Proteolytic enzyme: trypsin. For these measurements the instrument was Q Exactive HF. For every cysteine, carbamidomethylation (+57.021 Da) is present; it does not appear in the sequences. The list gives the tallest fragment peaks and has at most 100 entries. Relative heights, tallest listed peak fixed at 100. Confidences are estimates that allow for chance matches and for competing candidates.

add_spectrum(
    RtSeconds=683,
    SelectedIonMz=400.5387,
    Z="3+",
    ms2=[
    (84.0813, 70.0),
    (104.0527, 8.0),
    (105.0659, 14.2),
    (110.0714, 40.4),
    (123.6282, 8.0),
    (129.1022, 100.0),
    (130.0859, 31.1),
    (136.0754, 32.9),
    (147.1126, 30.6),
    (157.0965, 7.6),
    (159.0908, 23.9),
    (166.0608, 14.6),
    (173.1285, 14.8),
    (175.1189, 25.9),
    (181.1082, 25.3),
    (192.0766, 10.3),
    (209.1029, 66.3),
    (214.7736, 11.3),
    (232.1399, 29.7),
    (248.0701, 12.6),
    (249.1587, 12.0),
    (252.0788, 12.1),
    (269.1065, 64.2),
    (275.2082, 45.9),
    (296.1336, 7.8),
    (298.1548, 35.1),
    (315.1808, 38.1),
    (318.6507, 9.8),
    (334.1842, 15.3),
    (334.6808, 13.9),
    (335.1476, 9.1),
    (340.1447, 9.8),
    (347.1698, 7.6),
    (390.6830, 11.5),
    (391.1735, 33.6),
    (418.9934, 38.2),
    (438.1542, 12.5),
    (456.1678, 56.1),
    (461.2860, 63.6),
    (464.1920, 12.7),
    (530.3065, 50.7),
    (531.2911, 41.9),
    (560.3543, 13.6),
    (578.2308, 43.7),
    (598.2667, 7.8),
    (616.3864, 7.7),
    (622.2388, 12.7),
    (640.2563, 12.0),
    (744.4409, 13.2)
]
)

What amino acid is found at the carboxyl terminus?
Residue: lysine (K).

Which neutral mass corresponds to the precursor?
Evaluating 3 × (m/z − 1.00728) gives 1198.594 Da.

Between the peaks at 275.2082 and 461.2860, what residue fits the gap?
A difference of 186.0778 is observed; it matches tryptophan (W), residue mass 186.0793.

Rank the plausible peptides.
AHSCPSVWKK [0.99]

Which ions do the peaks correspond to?
147.1126	y1
275.2082	y2
461.2860	y3
560.3543	y4
744.4409	y6
209.1029	b2
296.1336	b3
456.1678	b4
640.2563	b6
129.1022	y1-18
130.0859	y1-17
438.1542	b4-18
622.2388	b6-18
181.1082	a2
84.0813	immonium K-17
110.0714	immonium H
159.0908	immonium W

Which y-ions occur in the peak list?
y1, y2, y3, y4 and y6.

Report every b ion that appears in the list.
b2, b3, b4 and b6.

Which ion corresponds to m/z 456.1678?
You are looking at b4 at m/z 456.1678, which corresponds to the first 4 residues (AHSC), charge 1+.

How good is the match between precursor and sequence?
Computed m/z 400.5378, giving +2.1 ppm error.